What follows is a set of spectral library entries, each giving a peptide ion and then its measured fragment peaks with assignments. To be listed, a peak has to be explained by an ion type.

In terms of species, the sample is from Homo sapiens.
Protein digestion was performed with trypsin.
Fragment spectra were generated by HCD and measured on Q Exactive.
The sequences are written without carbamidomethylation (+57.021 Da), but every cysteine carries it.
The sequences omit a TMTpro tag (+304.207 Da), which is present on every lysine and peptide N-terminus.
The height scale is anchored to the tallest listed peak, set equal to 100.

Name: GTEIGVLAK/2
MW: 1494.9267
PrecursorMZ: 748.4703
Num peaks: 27
231.098 2 TE internal
270.181 5 IGV internal
305.214 37 intact tag
362.236 30 b1
435.289 9 a2
451.320 81 y1
463.283 23 b2
522.357 65 y2
564.332 24 a3
574.316 6 b3-H2O
592.326 100 b3
635.441 60 y3
677.416 21 a4
705.411 57 b4
734.509 15 y4
744.417 3 b5-H2O
762.431 93 b5
791.530 55 y5
833.504 30 a6
843.485 4 b6-H2O
861.499 92 b6
904.615 20 y6
946.586 7 a7
974.584 57 b7
1033.654 6 y7
1045.623 21 b8
1134.699 5 y8
Assignment confidence: 99%

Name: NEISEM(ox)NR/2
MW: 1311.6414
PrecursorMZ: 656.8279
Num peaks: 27
102.055 6 imm. E
112.087 13 imm. R-NH3
157.108 3 y1-H2O
158.092 14 y1-NH3
175.119 48 y1
272.135 12 y2-NH3
289.162 14 y2
305.214 6 intact tag
372.199 20 y3-CH4SO
391.262 4 a1
419.258 11 b1
436.198 3 y3
501.242 3 y4-CH4SO
520.305 6 a2
548.300 25 b2
588.274 6 y5-CH4SO
624.829 100 precursor-CH4SO(2+)
661.384 15 b3
701.357 19 y6-CH4SO
730.409 4 b4-H2O
748.418 10 b4
830.401 4 y7-CH4SO
849.463 9 a5
859.446 4 b5-H2O
877.457 12 b5
960.497 4 b6-CH4SO
1006.490 3 b6-H2O
Assignment confidence: 99%

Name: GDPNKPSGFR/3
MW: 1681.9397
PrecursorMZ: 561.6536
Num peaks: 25
112.087 6 imm. R-NH3
120.081 9 imm. F
158.092 9 y1-NH3
175.119 32 y1
224.103 3 PSG-H2O internal
242.113 4 PSG internal
305.160 3 y2-NH3
305.214 19 intact tag
322.188 2 y2
362.182 3 y3-NH3
362.236 6 b1
379.209 5 y3
389.181 3 PSGF internal
449.214 2 y4-NH3
466.241 4 y4
477.263 100 b2
545.283 2 y5-H2O
546.267 13 y5-NH3
555.324 2 y7(2+)
563.294 31 y5
595.332 3 y8-NH3(2+)
603.849 72 y8(2+)
644.405 7 PNK internal
688.359 4 b4
1206.695 6 y8
Assignment confidence: 99%

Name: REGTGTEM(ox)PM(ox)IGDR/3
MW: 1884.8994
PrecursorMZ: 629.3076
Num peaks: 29
102.055 8 imm. E
112.087 14 imm. R-NH3
158.092 17 y1-NH3
175.119 100 y1
231.161 6 b1(2+)
273.119 5 y2-NH3
320.674 8 y6-CH4SO(2+)
330.140 10 y3-NH3
347.168 13 y3
352.674 5 y6(2+)
443.225 7 y4-NH3
453.752 6 b6(2+)
460.252 17 y4
518.273 40 b7(2+)
543.289 12 y5-CH4SO
591.791 13 b8(2+)
607.974 20 precursor-CH4SO(3+)
640.341 50 y6-CH4SO
704.339 10 y6
731.402 5 b4-NH3
787.376 7 y7-CH4SO
790.380 5 b12-NH3(2+)
790.879 7 b12-NH3(2+) isotope
798.891 17 b12(2+)
799.391 31 b12(2+) isotope
1007.545 6 a7
1018.514 5 b7-NH3
1035.540 12 b7
1118.575 4 b8-CH4SO
Assignment confidence: 99%

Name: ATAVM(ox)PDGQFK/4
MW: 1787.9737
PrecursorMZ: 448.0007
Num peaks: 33
101.071 2 imm. Q
120.081 100 imm. F
173.056 2 DG internal
185.092 10 PD-CO internal
213.087 22 PD internal
245.096 2 M(ox)P internal
247.111 2 VM(ox) internal
270.108 10 PDG internal
272.160 1 TAV internal
299.698 2 y2(2+)
305.214 20 intact tag
318.148 1 AVM(ox) internal
348.257 4 a1
376.251 20 b1
398.168 6 PDGQ internal
451.320 79 y1
459.289 12 b2-H2O
477.299 26 b2
520.341 9 a3
530.326 10 b3-H2O
548.336 54 b3
598.388 18 y2
619.411 5 a4
629.393 4 b4-H2O
647.405 37 b4
709.417 2 y3-NH3
730.441 6 b5-CH4SO
766.445 2 y4-NH3
776.425 1 b5-H2O
783.469 3 y4
794.440 11 b5
881.475 2 y5-NH3
898.494 2 y5
Assignment confidence: 99%

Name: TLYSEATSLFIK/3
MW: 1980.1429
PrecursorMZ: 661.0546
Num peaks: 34
102.055 36 imm. E
120.081 57 imm. F
136.076 40 imm. Y
155.081 4 AT-H2O internal
171.076 14 TS-H2O internal
173.092 5 AT internal
173.128 6 SL-CO internal
189.087 6 TS internal
199.071 16 SE-H2O internal
201.123 6 SL internal
217.082 16 SE internal
233.165 10 LF-CO internal
261.159 3 LF internal
288.119 4 SEA internal
305.214 14 intact tag
406.262 23 b1
451.319 100 y1
501.335 5 b2-H2O
519.346 58 b2
564.403 63 y2
654.413 7 a3
682.409 66 b3
711.472 47 y3
741.451 3 a4
751.430 41 b4-H2O
769.441 40 b4
824.556 7 y4
880.473 8 b5-H2O
898.483 51 b5
911.588 4 y5
969.520 19 b6
1052.556 3 b7-H2O
1070.568 4 b7
1139.590 16 b8-H2O
Assignment confidence: 99%